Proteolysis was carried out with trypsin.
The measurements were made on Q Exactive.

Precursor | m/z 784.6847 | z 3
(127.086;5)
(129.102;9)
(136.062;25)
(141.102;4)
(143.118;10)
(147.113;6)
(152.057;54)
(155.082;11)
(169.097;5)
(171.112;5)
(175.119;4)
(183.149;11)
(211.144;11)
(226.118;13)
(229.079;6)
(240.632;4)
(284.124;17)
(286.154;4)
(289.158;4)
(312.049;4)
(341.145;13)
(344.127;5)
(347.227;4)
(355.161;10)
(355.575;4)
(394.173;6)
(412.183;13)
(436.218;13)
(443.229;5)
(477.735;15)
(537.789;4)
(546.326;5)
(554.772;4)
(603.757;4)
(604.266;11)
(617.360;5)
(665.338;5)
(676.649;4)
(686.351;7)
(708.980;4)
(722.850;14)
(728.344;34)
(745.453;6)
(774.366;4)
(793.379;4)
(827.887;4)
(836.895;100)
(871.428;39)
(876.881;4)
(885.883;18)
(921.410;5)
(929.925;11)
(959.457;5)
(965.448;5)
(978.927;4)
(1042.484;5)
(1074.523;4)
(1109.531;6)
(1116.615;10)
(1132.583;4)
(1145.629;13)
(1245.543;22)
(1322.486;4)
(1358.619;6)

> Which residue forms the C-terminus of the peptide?
Residue: lysine (K).

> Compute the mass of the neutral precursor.
2351.032 Da, found by subtracting 1.00728 from the m/z and multiplying the difference by 3.

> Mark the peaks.
ion	m/z
y(1)	147.113
y(3)	347.227
y(6)	546.326
y(7)	617.360
y(8)	745.453
y(11)	1132.583
y(17)^2	885.883
y(18)^2	921.410
y(19)^2	978.927
y(21)^3	708.980
b(2)	171.112
y(1)-H2O	129.102
y(14)-H3PO4^2	665.338
y(15)-H3PO4^2	722.850
y(17)-H3PO4^2	836.895
y(17)-H2O^2	876.881
y(19)-H3PO4^2	929.925
y(20)-H3PO4^2	965.448
y(22)-H3PO4^2	1042.484
a(2)	143.118
internal AGP	226.118
internal PAD	284.124
internal GPAD	341.145
internal PMD	344.127
internal PADA	355.161

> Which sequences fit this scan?
VAGPADAPMDS(+79.97)GAEEEKAGAATVK
Assignment confidence: high, 99%